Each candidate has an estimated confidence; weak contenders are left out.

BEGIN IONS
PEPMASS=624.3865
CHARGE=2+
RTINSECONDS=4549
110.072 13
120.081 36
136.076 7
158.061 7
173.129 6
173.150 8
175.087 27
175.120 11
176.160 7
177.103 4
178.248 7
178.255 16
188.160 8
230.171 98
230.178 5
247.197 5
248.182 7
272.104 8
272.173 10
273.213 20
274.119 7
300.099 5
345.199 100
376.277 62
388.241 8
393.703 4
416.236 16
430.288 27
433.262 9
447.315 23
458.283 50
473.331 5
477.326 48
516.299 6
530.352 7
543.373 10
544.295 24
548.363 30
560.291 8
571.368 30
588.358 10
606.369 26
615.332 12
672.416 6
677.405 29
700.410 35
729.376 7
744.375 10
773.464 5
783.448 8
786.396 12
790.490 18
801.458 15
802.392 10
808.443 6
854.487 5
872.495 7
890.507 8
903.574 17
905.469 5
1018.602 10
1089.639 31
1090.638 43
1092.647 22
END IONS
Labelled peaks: [(376.277, "y1 +K[TMT6plex]"), (447.315, "y2 +A"), (548.363, "y3 +T"), (677.405, "y4 +E"), (790.490, "y5 +I"), (903.574, "y6 +L"), (345.199, "b1 +[TMT6plex]-D"), (458.283, "b2 +L"), (571.368, "b3 +I"), (700.410, "b4 +E"), (801.458, "b5 +T"), (872.495, "b6 +A"), (530.352, "y3-H2O"), (773.464, "y5-NH3"), (783.448, "b5-H2O"), (854.487, "b6-H2O"), (430.288, "a2"), (543.373, "a3"), (672.416, "a4"), (230.171, "intact tag")]
Call: [TMT6plex]-DLIETAK[TMT6plex] - secure
Precursor mass error: +3.7 ppm
Intensity explained: 51%
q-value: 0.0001
Protein match: HTH-type transcriptional regulatory protein TyrR (Dhaf_1326, B8G264)
Position in protein: 221-227
Measured neutral mass: 1246.758 Da

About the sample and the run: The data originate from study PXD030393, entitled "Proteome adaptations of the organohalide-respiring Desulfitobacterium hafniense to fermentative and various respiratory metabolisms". Sample species: Desulfitobacterium hafniense DCB-2. The sample: strain: DCB-2; material: cells; extract: OFF-Gel peptide fraction; fraction: 01. Protease for the digest: trypsin. Acquisition: HCD on Orbitrap Fusion Lumos.